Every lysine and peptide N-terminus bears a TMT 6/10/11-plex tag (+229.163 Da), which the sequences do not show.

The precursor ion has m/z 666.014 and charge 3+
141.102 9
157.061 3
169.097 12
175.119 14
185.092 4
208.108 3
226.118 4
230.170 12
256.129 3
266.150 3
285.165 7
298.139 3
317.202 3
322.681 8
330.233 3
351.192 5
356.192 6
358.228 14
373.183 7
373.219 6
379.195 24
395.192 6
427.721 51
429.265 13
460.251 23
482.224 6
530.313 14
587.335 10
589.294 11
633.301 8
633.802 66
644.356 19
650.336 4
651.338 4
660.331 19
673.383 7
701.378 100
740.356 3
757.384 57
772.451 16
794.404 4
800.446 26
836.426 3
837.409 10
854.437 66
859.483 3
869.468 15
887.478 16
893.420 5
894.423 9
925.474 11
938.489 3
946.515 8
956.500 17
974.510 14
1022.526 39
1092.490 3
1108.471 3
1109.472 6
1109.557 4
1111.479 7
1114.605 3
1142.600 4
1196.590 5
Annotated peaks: y(1) (175.119) | y(3) (373.219) | y(4) (460.251) | y(5) (589.294) | y(6) (660.331) | y(7) (757.384) | y(7)^2 (379.195) | y(8) (854.437) | y(8)^2 (427.721) | y(9) (925.474) | y(10) (1022.526) | y(11) (1109.557) | y(12) (1196.590) | b(1) (358.228) | b(2) (429.265) | b(3) (530.313) | b(4) (587.335) | b(5) (644.356) | b(6) (701.378) | b(7) (800.446) | b(8) (887.478) | b(9) (974.510) | b(11) (1142.600) | y(3)-NH3 (356.192) | y(7)-NH3 (740.356) | y(8)-H2O (836.426) | y(8)-NH3 (837.409) | b(8)-H2O (869.468) | b(9)-H2O (956.500) | a(1) (330.233) | a(6) (673.383) | a(7) (772.451) | a(8) (859.483) | a(9) (946.515) | a(11) (1114.605) | PA-CO internal (141.102) | PA internal (169.097) | SP internal (185.092) | SPA internal (256.129) | PAP internal (266.150) | PAE internal (298.139) | PPAE internal (395.192) | PPAES internal (482.224) | tag ion (230.170)
Proposed peptide: QATGGGVSSPAPPAESPTR - 99%
Chemical formula: C81[13C]4H139N24[15N]O30
Intensity explained: 82%
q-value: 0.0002
Precursor neutral mass: 1995.020 Da
Order not shown by the fragments: P17-T18

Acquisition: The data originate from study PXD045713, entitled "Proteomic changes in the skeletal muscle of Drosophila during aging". The sample originates from Drosophila melanogaster. Conditions of this sample: run type: fraction series; strain: w1118; material: thorax (skeletal muscle), male; mixed conditions: age 1 week and 8 weeks; fraction: 2. Protein cleavage by trypsin. Spectra were recorded on Orbitrap Fusion using HCD fragmentation.